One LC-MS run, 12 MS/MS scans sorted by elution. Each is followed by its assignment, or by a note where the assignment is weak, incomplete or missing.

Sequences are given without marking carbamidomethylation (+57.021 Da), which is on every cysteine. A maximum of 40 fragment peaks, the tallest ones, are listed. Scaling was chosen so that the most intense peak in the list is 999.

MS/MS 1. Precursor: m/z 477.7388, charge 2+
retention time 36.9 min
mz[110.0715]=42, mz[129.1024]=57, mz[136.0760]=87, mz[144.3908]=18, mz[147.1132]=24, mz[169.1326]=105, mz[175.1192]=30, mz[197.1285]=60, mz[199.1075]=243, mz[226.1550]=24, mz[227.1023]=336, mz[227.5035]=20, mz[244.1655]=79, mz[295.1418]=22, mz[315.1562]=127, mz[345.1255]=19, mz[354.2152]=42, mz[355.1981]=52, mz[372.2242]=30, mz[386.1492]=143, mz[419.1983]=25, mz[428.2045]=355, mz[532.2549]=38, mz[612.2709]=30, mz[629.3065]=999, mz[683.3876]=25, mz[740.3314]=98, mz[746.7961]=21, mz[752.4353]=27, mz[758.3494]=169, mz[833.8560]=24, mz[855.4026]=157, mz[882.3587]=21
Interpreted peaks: no assignments
Matches: no peptide assigned
Observed mass: 953.463 Da

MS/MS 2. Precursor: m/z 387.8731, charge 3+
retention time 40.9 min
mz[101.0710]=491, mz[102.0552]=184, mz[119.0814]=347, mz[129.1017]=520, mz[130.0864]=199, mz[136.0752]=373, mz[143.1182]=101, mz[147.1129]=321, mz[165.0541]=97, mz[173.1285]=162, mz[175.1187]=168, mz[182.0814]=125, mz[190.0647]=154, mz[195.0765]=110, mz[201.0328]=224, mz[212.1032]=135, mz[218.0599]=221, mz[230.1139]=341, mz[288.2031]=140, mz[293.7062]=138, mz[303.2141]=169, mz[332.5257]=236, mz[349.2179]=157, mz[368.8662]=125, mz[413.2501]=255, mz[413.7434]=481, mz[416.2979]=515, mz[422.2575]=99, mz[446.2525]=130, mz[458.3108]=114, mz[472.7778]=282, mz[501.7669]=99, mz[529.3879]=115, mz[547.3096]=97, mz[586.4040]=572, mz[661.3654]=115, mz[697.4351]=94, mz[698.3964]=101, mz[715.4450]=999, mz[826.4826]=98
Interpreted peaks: 147.1129 (y1 +K), 303.2141 (y2 +R), 416.2979 (y3 +L), 529.3879 (y4 +I), 586.4040 (y5 +G), 293.7062 (y5++), 715.4450 (y6 +E), 422.2575 (y7++ +Q), 472.7778 (y8++ +T), 368.8662 (y9+++ +C), 218.0599 (b2 +GC), 129.1017 (y1-H2O), 130.0864 (y1-NH3), 697.4351 (y6-H2O), 349.2179 (y6-H2O++), 826.4826 (y7-NH3), 413.2501 (y7-H2O++), 413.7434 (y7-NH3++), 190.0647 (a2), 212.1032 (int(TQ-H2O)), 230.1139 (int(TQ)), 101.0710 (imm. Q), 102.0552 (imm. E)
Matches:
- GCTQEGILRK | almost certain
Calculated monoisotopic mass: 1160.5972 Da; Precursor mass error: +0.2 ppm; Matched intensity: 71%; From protein: Small ribosomal subunit protein uS4m (NAM9, P27929); Protein's organism: Saccharomyces cerevisiae; Observed mass: 1160.597 Da

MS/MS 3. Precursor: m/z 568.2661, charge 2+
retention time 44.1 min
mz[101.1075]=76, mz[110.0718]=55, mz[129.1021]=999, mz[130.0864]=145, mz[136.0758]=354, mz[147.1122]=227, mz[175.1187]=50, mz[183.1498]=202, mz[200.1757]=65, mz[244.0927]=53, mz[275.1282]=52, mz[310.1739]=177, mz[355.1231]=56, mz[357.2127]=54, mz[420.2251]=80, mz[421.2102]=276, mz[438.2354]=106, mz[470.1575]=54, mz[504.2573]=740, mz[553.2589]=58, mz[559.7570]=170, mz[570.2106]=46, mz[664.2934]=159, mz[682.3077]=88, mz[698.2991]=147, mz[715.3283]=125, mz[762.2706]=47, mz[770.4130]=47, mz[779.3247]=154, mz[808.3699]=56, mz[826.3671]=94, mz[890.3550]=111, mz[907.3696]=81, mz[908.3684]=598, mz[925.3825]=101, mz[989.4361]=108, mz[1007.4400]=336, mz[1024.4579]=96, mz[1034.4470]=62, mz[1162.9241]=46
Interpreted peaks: 147.1122 (y1 +K), 420.2251 (y3 +CI), 1007.4400 (y8), 989.4361 (b8), 129.1021 (y1-H2O), 130.0864 (y1-NH3), 698.2991 (b6-H2O), 101.1075 (a1), 559.7570 (p-NH3++), 110.0718 (imm. H)
Matches:
- KTSHM(+15.99)DCIK | about even
Observed mass: 1134.518 Da

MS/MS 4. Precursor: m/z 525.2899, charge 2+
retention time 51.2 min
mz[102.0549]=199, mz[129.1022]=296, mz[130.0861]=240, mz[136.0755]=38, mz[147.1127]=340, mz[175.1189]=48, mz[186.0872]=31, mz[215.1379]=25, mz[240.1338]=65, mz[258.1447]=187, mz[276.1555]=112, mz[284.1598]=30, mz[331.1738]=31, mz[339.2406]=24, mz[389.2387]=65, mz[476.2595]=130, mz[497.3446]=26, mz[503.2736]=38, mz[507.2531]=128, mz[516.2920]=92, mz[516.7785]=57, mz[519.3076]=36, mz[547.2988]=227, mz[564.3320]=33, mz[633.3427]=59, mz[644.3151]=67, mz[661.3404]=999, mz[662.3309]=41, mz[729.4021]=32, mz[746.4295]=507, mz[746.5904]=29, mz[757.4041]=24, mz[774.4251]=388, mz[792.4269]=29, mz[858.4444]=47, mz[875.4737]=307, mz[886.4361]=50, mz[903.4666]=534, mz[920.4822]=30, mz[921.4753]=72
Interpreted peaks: 147.1127 (y1 +K), 276.1555 (y2 +E), 389.2387 (y3 +L), 792.4269 (y7), 476.2595 (b4), 547.2988 (b5 +A), 661.3404 (b6 +N), 331.1738 (b6++), 774.4251 (b7 +L), 903.4666 (b8 +E), 129.1022 (y1-H2O), 130.0861 (y1-NH3), 258.1447 (y2-H2O), 644.3151 (b6-NH3), 757.4041 (b7-NH3), 886.4361 (b8-NH3), 633.3427 (a6), 746.4295 (a7), 875.4737 (a8), 516.7785 (p-NH3++), 186.0872 (int(AN)), 102.0549 (imm. E)
Matches:
- RTFAANLEK | almost certain
Calculated monoisotopic mass: 1048.5665 Da; Precursor mass error: -1.2 ppm; Matched intensity: 85%; From protein: Rotenone-insensitive NADH-ubiquinone oxidoreductase, mitochondrial (NDI1, P32340); Protein's organism: Saccharomyces cerevisiae; Observed mass: 1048.565 Da

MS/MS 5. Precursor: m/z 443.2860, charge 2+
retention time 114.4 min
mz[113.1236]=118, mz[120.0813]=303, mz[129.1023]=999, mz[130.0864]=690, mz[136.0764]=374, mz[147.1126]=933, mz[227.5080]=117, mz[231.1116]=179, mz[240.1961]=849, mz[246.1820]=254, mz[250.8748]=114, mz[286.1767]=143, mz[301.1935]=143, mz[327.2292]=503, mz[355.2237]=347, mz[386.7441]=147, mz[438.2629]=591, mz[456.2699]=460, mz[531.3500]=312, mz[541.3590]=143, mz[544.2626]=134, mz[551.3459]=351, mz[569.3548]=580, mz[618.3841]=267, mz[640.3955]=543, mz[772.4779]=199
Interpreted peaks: no assignments
Matches: unknown
Observed mass: 884.557 Da

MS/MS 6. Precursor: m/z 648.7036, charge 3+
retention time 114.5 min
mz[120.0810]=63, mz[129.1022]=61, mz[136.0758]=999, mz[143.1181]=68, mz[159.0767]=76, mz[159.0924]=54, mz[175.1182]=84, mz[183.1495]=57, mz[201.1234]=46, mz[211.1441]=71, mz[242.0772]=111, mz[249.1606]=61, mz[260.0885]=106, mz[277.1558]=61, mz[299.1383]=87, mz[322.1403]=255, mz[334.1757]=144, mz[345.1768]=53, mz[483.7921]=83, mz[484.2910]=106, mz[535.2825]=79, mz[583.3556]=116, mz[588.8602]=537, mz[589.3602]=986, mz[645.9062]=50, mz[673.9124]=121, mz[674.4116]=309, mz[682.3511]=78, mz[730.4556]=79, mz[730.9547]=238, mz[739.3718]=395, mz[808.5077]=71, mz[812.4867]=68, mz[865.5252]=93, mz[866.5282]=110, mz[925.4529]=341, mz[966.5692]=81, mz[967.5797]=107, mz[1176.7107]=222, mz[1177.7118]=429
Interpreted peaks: 175.1182 (y1 +R), 583.3556 (y5), 808.5077 (y7 +PK), 865.5252 (y8 +G), 966.5692 (y9 +T), 483.7921 (y9++), 1176.7107 (y11 +PL), 588.8602 (y11++), 673.9124 (y13++ +GI), 730.4556 (y14++ +L), 159.0767 (b2 +TG), 322.1403 (b3 +Y), 334.1757 (int(YLG)), 136.0758 (imm. Y)
Matches:
- TGYYLGIPLTGPKPLPTR | almost certain
Calculated monoisotopic mass: 1943.0880 Da; Precursor mass error: +0.5 ppm; Matched intensity: 41%; From protein: Small ribosomal subunit protein uS10m (RSM10, Q03201); Protein's organism: Saccharomyces cerevisiae; Observed mass: 1943.089 Da
Another precursor seems to contribute: DSGLWGFSTATR, charge 2, m/z 649.31; its peaks: 260.0885 (b3), 535.2825 (y5), 682.3511 (y6), 739.3718 (y7), 925.4529 (y8)

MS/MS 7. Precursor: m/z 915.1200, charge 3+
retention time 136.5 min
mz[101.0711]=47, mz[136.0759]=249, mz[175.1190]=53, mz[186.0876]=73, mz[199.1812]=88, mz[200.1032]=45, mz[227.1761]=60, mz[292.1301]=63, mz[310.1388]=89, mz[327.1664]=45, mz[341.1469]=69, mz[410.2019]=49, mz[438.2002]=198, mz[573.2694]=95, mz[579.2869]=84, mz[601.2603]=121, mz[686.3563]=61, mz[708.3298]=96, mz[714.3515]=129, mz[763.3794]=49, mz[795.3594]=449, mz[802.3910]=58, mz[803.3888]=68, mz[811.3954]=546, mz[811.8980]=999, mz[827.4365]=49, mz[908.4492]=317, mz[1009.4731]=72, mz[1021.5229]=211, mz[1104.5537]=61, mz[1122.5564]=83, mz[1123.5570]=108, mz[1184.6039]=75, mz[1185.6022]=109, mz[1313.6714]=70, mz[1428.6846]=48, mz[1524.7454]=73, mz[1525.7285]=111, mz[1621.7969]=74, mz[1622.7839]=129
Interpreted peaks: 175.1190 (y1 +R), 579.2869 (y4 +EQF), 708.3298 (y5 +E), 795.3594 (y6 +S), 908.4492 (y7 +I), 1021.5229 (y8 +L), 1184.6039 (y9 +Y), 714.3515 (y11++ +DQ), 1524.7454 (y12 +P), 1621.7969 (y13 +P), 811.3954 (y13++), 186.0876 (b2 +GQ), 1009.4731 (b10), 1122.5564 (b11 +L), 802.3910 (y13-H2O++), 410.2019 (b5-NH3), 1104.5537 (b11-H2O), 199.1812 (int(LI-CO)), 200.1032 (int(AQ)), 227.1761 (int(LI)), 292.1301 (int(QY)), 310.1388 (int(PPD)), 341.1469 (int(PDQ)), 438.2002 (int(PPDQ)), 601.2603 (int(PPDQY)), 101.0711 (imm. Q), 136.0759 (imm. Y), 811.8980 (y13++ isotope), 1123.5570 (b11 isotope), 1185.6022 (y9 isotope)
Matches:
- GQGALGYAQYLPPDQYLISEEQFR | almost certain
Calculated monoisotopic mass: 2742.3289 Da; Precursor mass error: +3.4 ppm; Matched intensity: 87%; From protein: Mitochondrial inner membrane m-AAA protease component YTA10 (AFG3, P39925); Protein's organism: Saccharomyces cerevisiae; Observed mass: 2742.338 Da

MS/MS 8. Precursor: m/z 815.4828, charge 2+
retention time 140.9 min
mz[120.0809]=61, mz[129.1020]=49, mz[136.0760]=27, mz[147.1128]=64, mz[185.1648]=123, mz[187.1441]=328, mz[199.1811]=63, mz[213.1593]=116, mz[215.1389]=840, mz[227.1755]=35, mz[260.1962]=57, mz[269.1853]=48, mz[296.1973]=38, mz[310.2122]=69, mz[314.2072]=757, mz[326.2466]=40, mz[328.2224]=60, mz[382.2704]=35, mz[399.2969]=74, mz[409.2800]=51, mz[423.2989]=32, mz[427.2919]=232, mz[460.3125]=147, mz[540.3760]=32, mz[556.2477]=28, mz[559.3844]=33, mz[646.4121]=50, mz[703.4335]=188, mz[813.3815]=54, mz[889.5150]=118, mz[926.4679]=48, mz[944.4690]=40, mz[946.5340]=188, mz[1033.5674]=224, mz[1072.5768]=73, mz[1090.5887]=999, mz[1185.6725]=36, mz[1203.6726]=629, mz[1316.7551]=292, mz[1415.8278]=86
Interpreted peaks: 147.1128 (y1 +K), 260.1962 (y2 +L), 460.3125 (y4 +SL), 559.3844 (y5 +V), 646.4121 (y6 +S), 703.4335 (y7 +G), 889.5150 (y8 +W), 946.5340 (y9 +G), 1033.5674 (y10 +S), 1090.5887 (y11 +G), 1203.6726 (y12 +L), 1316.7551 (y13 +I), 1415.8278 (y14 +V), 215.1389 (b2 +TL), 314.2072 (b3 +V), 427.2919 (b4 +I), 540.3760 (b5 +L), 129.1020 (y1-H2O), 1072.5768 (y11-H2O), 1185.6725 (y12-H2O), 296.1973 (b3-H2O), 409.2800 (b4-H2O), 187.1441 (a2), 399.2969 (a4), 185.1648 (int(LV-CO)), 199.1811 (int(IL-CO)), 213.1593 (int(LV)), 227.1755 (int(IL)), 326.2466 (int(LVI))
Matches:
- TLVILGSGWGSVSLLK | almost certain
Calculated monoisotopic mass: 1628.9501 Da; Precursor mass error: +0.6 ppm; Matched intensity: 92%; From protein: External NADH-ubiquinone oxidoreductase 1, mitochondrial (NDE1, P40215); Protein's organism: Saccharomyces cerevisiae; Observed mass: 1628.951 Da

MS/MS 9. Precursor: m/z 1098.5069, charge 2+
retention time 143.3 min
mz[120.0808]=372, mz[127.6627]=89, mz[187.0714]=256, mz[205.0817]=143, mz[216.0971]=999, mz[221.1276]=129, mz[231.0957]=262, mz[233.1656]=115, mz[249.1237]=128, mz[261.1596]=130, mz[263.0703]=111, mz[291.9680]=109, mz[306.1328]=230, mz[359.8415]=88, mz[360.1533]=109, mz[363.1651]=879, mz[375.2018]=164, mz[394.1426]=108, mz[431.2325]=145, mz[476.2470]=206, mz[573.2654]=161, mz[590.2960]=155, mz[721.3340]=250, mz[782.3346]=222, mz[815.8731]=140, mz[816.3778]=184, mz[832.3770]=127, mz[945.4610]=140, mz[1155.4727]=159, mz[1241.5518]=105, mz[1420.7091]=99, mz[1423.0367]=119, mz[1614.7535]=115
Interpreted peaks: 205.0817 (y2 +EG), 306.1328 (y3 +T), 216.0971 (b2 +TN), 363.1651 (b3 +F), 476.2470 (b4 +L), 590.2960 (b5 +N), 721.3340 (b6 +M), 815.8731 (b13++), 187.0714 (y2-H2O), 573.2654 (b5-NH3), 832.3770 (b7-NH3), 945.4610 (b8-NH3), 221.1276 (int(FT-CO)), 231.0957 (int(TE)), 233.1656 (int(FL-CO)), 249.1237 (int(FT)), 261.1596 (int(FL)), 263.0703 (int(M(+15.99)D)), 375.2018 (int(NFL)), 120.0808 (imm. F), 816.3778 (b13++ isotope)
Matches:
- TNFLNMQIDKYM(+15.99)DLFTEG | highly likely
Calculated monoisotopic mass: 2194.9915 Da; Precursor mass error: +3.5 ppm; Matched intensity: 78%; From protein: Probable 2-methylcitrate dehydratase (PDH1, Q12428); Protein's organism: Saccharomyces cerevisiae; Observed mass: 2194.999 Da

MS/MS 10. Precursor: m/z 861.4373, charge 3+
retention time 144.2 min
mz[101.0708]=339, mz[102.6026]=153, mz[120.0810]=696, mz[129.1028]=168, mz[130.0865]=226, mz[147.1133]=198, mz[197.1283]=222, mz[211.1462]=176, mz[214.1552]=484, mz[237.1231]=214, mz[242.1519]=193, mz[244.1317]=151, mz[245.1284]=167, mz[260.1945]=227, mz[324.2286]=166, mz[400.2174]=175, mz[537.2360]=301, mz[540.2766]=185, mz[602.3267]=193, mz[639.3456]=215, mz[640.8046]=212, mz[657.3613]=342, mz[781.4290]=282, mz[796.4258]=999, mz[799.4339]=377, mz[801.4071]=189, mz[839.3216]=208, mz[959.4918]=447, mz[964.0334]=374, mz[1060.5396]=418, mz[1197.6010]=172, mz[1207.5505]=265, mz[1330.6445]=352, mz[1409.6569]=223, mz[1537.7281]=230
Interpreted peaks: 147.1133 (y1 +K), 260.1945 (y2 +L), 796.4258 (y6), 959.4918 (y7 +Y), 1060.5396 (y8 +T), 1537.7281 (y12), 242.1519 (b2 +QI), 657.3613 (b7), 799.4339 (b9 +AA), 129.1028 (y1-H2O), 130.0865 (y1-NH3), 540.2766 (b6-H2O), 639.3456 (b7-H2O), 781.4290 (b9-H2O), 101.0708 (a1), 214.1552 (a2), 244.1317 (int(GSV)), 245.1284 (int(PF)), 537.2360 (int(YPFE)), 120.0810 (imm. F)
Matches:
- QITAGSVAAVFQTTM(+15.99)TYPFEYLK | highly likely
Calculated monoisotopic mass: 2581.2774 Da; Precursor mass error: +4.9 ppm; Matched intensity: 67%; From protein: Uncharacterized mitochondrial carrier YFR045W (YFR045W, P43617); Protein's organism: Saccharomyces cerevisiae; Observed mass: 2581.290 Da

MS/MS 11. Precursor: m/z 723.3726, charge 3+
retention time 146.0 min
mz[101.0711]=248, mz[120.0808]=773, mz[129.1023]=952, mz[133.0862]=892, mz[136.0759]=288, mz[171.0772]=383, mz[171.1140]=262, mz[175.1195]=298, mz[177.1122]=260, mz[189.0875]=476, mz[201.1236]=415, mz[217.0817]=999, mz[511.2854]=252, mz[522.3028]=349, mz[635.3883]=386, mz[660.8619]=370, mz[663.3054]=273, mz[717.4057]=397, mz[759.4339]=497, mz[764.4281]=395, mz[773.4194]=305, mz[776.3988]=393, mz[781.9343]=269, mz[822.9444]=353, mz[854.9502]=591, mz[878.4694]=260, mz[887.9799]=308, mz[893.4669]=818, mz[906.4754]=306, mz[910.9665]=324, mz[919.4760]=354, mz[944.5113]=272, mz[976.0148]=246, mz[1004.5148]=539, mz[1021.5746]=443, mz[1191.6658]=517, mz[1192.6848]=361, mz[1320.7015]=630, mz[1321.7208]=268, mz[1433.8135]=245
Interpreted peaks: no assignments
Matches: no confident match
Observed mass: 2167.096 Da

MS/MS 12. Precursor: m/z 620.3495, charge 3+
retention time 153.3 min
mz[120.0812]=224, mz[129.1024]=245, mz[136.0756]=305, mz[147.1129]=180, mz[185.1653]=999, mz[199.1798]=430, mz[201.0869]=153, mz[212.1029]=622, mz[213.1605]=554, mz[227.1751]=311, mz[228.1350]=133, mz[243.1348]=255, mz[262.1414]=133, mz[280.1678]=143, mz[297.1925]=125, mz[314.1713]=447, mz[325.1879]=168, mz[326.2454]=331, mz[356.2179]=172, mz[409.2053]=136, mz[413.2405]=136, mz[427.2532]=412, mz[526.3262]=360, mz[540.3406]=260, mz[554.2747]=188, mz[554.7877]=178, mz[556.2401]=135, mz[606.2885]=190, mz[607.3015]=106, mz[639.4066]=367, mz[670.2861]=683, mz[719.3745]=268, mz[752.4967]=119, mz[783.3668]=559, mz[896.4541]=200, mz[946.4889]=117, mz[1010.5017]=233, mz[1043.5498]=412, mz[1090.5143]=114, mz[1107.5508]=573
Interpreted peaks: 147.1129 (y1 +K), 262.1414 (y2 +D), 409.2053 (y3 +F), 556.2401 (y4 +M(+15.99)), 670.2861 (y5 +N), 783.3668 (y6 +L), 896.4541 (y7 +I), 1010.5017 (y8 +N), 1107.5508 (y9 +P), 554.2747 (y9++), 213.1605 (b2 +VI), 326.2454 (b3 +L), 639.4066 (b6 +IEA), 752.4967 (b7 +L), 129.1024 (y1-H2O), 606.2885 (y5-CH4SO), 719.3745 (y6-CH4SO), 1043.5498 (y9-CH4SO), 1090.5143 (y9-NH3), 185.1653 (a2), 199.1798 (int(IL-CO)), 201.0869 (int(EA)), 212.1029 (int(PN)), 227.1751 (int(IL)), 228.1350 (int(NI)), 243.1348 (int(IE)), 314.1713 (int(IEA)), 325.1879 (int(LPN)), 356.2179 (int(LIE)), 427.2532 (int(LIEA)), 120.0812 (imm. F)
Matches:
- VILIEALPNILNM(+15.99)FDK | almost certain
Calculated monoisotopic mass: 1858.0274 Da; Precursor mass error: -0.4 ppm; Matched intensity: 85%; From protein: External NADH-ubiquinone oxidoreductase 2, mitochondrial (NDE2, Q07500); Protein's organism: Saccharomyces cerevisiae; Observed mass: 1858.027 Da

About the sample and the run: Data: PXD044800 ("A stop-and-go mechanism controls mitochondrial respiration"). Organism of origin: Saccharomyces cerevisiae. The sample: material: mitochondria. Protein digestion was performed with trypsin. Mass spectrometer used: Orbitrap Exploris 480.